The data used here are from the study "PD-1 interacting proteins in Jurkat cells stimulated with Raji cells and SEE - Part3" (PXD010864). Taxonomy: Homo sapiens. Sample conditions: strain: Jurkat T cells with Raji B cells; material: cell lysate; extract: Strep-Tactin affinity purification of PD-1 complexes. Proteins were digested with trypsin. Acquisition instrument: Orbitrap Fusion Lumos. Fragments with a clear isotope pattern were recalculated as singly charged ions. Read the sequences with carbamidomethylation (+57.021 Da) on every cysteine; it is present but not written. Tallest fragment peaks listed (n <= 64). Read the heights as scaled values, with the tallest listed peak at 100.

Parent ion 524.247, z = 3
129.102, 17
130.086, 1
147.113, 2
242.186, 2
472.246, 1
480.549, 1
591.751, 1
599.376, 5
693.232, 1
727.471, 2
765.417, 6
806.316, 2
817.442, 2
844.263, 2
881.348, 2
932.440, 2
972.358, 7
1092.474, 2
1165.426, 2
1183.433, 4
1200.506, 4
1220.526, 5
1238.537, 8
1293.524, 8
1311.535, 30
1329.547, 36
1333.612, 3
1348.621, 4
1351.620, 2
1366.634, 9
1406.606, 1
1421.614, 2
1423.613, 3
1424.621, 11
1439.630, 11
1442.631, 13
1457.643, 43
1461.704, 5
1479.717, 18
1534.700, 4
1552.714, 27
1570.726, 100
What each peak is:
- y1, 147.11
- y5, 599.38
- y6, 727.47
- y9, 1200.51
- y10, 1329.55
- y11, 1457.64
- b2, 242.19
- b6, 844.26
- b7, 972.36
- b9(2+), 591.75
- b11, 1424.62
- y1-H2O, 129.10
- y1-NH3, 130.09
- y10-H2O, 1311.54
- y11-H2O, 1439.63
- b11-H2O, 1406.61
- prec, 1570.73
Putative peptide: LKECCDKPLLEK with a calcium ion in place of two protons (+37.947 Da); the site is not settled
Estimated probability: 0.90
Protein's organism: Bos taurus | Precursor neutral mass: 1569.719 Da